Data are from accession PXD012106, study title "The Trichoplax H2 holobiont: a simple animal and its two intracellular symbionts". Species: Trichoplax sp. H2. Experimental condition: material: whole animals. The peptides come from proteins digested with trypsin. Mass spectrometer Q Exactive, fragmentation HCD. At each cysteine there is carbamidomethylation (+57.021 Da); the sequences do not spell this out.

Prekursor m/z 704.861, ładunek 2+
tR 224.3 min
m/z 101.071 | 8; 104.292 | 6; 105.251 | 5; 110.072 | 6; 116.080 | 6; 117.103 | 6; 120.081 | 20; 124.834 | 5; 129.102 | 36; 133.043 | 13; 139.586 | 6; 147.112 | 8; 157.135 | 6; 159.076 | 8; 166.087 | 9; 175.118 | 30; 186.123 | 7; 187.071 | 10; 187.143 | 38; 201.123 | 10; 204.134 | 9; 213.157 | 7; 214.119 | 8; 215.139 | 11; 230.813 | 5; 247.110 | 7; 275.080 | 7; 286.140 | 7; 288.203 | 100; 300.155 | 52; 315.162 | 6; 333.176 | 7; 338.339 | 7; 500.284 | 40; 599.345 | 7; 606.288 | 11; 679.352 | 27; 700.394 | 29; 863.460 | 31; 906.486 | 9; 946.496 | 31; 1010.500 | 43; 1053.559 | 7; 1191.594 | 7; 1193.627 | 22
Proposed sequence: GELVM[Oxidation]YTVPDLR
Match probability: 99%
Elemental formula: C62H101N15O20S
Matched intensity: 55%
Protein match: Lethal giant larvae homologue 2 domain-containing protein (TRIADDRAFT_31093, B3S8G3)
Neutral mass: 1407.707 Da
Ions assigned:
175.118  y1
288.203  y2
500.284  y4
599.345  y5
700.394  y6
863.460  y7
1010.500  y8
187.071  b2
300.155  b3
946.496  y8-CH4SO
159.076  a2
201.123  internal TV
213.157  internal LV
247.110  internal VM[Oxidation]